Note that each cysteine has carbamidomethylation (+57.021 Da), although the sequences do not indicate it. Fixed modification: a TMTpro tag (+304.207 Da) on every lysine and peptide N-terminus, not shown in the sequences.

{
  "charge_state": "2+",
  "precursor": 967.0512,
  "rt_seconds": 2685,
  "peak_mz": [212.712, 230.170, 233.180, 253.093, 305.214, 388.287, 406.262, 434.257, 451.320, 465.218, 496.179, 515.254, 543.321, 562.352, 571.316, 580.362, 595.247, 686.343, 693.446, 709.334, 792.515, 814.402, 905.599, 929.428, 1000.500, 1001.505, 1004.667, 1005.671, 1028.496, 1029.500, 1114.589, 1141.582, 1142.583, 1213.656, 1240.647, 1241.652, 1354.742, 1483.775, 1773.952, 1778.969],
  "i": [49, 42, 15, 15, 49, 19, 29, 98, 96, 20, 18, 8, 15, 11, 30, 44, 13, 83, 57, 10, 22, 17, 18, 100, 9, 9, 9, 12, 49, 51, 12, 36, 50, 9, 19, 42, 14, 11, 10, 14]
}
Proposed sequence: EHDQDVLVLEK
Est. probability: 99%
Also possible: n/a
PTMs: only the fixed ones; Molecular formula: C73[13C]14H143N17[15N]4O27; Calculated monoisotopic mass: 1932.0813 Da; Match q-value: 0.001; Protein's organism: Rattus norvegicus; Measured neutral mass: 1932.088 Da
Peak annotations:
253.093 internal HD
305.214 cleaved tag
406.262 a1
434.257 b1
451.320 y1
465.218 b5++
496.179 internal HDQD
543.321 a2
562.352 y2-H2O
571.316 b2
580.362 y2
686.343 b3
693.446 y3
792.515 y4
814.402 b4
905.599 y5
929.428 b5
1000.500 a6
1001.505 a6 isotope
1004.667 y6
1028.496 b6
1029.500 b6 isotope
1141.582 b7
1142.583 b7 isotope
1240.647 b8

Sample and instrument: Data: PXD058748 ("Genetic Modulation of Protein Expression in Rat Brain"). Taxonomy: Rattus norvegicus. Digestion of the proteins employed trypsin. Mass spectrometer: Orbitrap Fusion. Fragmentation method: HCD.